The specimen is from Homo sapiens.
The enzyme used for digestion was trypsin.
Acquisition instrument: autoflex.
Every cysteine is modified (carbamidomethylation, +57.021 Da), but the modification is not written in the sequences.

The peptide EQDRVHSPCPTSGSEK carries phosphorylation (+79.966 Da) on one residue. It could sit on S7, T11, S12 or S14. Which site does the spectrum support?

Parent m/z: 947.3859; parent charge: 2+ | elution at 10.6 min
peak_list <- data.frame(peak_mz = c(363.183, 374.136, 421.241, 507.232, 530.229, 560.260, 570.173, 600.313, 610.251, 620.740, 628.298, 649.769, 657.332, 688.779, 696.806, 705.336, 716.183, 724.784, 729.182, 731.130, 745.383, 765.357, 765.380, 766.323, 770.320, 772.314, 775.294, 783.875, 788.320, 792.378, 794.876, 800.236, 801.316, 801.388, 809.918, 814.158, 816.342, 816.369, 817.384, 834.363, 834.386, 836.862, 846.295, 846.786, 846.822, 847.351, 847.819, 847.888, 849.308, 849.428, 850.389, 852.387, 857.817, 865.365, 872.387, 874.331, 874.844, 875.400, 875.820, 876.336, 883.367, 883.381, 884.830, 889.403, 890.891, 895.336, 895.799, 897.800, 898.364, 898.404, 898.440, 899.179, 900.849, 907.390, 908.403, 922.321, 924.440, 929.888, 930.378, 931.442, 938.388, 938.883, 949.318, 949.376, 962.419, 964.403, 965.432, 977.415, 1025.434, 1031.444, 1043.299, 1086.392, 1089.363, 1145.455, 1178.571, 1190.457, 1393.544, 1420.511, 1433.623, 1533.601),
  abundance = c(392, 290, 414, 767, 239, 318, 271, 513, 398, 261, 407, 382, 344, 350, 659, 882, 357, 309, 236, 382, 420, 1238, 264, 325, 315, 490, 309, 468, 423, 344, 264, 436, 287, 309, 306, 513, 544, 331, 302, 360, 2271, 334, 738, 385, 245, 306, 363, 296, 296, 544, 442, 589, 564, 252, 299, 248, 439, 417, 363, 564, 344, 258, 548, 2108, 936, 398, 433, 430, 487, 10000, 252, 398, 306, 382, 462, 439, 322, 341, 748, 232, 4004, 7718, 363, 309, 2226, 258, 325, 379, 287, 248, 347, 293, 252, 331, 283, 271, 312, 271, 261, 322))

When tested against y7 at 705.336, y8 at 865.365 and y9 at 962.419, the placement at S7 holds and the placement at T11 does not. The observation of y5 at 507.232, y7 at 705.336 and y9 at 962.419 is consistent with S7 and inconsistent with S12. Putting the modification on S7 matches y5 at 507.232, y7 at 705.336 and y9 at 962.419; putting it on S14 does not. It sits on S7: EQDRVHS(ph)PCPTSGSEK.

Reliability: very high, 99%
Labelled peaks: 363.183 is y3, 507.232 is y5, 628.298 is b5, 705.336 is y7, 765.357 is b6, 834.386 is b7-H3PO4, 847.351 is y8-H2O, 865.365 is y8, 874.331 is b15++, 898.404 is parent-H3PO4++, 938.388 is parent-H2O++, 938.883 is parent-H2O++ M+1, 962.419 is y9, 1031.444 is y10-H3PO4, 1433.623 is b13-H3PO4